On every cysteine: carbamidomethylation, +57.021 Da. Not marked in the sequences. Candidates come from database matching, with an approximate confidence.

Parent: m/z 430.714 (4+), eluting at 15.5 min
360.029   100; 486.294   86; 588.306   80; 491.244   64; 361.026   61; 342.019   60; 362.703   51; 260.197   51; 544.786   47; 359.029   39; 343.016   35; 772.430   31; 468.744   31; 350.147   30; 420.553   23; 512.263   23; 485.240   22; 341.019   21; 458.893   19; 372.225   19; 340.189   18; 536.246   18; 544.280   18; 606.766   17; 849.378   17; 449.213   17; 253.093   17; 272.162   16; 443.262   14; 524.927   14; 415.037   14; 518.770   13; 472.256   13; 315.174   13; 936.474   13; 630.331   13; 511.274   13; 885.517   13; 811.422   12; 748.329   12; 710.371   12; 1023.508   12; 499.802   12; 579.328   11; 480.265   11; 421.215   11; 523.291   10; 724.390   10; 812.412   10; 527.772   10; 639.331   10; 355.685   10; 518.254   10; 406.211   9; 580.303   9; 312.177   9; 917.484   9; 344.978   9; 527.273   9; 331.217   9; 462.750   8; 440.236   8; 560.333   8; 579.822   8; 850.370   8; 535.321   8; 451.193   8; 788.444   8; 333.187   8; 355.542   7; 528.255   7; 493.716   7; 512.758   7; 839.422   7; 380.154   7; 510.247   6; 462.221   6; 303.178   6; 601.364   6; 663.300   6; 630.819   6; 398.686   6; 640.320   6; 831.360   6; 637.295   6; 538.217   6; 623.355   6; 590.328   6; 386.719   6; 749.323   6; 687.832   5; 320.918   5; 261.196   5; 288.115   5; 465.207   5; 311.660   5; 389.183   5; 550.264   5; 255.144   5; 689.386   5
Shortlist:
1. FTPDHVSPDTHPELK (0.99)
Mods: none | Protein match: DnaJ domain protein (MXAN_6013, Q1CZM5) | Organism: Myxococcus xanthus | Stretches of unproven order: H5-V6, P12-E13, L14-K15
Ions assigned:
ion	m/z
y2+	260.197
y5-H2O++	303.178
y5++	312.177
internal PEL	340.189
internal PDH	350.147
y6++	362.703
y11+++	420.553
internal PDHV	449.213
internal TPDH	451.193
y12+++	458.893
internal THPE	465.207
y8++	468.744
y4+	486.294
y13+++	491.244
y9++	512.263
y14+++	524.927
internal PDHVS	536.246
y5+	623.355
y11++	630.331
y12++	687.832
y6+	724.390
y7+	839.422
y8+	936.474
y9+	1023.508
Likely interfering peptide: SFELTAQAHQR, charge 3, m/z 429.89; its peaks: y3+ 440.236, y4+ 511.274, y5+ 639.331, y6+ 710.371, y7+ 811.422

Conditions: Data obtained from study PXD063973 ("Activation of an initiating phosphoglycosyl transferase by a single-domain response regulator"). The sample was taken from Myxococcus xanthus DK 1622. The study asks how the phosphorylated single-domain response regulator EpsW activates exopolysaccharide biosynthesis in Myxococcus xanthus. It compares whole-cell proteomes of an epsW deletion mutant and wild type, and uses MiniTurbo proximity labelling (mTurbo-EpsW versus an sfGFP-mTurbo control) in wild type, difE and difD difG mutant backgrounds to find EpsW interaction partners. Recorded for this sample: strain: DK1622 background; material: cells. The protease here was trypsin. The instrument in this experiment was Orbitrap Exploris 480; ions were fragmented by HCD.